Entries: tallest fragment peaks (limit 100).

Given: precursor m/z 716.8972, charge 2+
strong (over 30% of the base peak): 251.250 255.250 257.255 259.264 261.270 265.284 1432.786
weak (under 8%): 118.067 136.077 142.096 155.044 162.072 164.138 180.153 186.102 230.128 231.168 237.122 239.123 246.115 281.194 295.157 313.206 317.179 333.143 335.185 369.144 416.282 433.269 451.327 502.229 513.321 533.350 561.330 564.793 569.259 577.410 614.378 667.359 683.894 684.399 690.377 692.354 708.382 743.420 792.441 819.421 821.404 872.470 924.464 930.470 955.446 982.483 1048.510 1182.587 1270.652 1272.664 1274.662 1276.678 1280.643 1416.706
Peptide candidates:
1. (tmtpro)-QAGEEYK(tmtpro), probability 0.65
2. other, probability 0.35
Observed mass: 1431.780 Da
Explained peaks:
ion	m/z
parent	1432.786
b5	819.421
parent-17^2	708.382
b4	690.377
imm Y	136.077
y1	451.327
y2	614.378
y3	743.420
b6	982.483
b3	561.330
b1	433.269
y4	872.470

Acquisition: The biological material was derived from Cricetulus griseus. Sample details: run type: fraction series; strain: CHO-K1 GS; material: cells; extract: tryptic peptides, high pH reversed-phase fraction; fraction: fraction 1. Proteolysis: trypsin. The mass spectrometer was timsTOF Pro.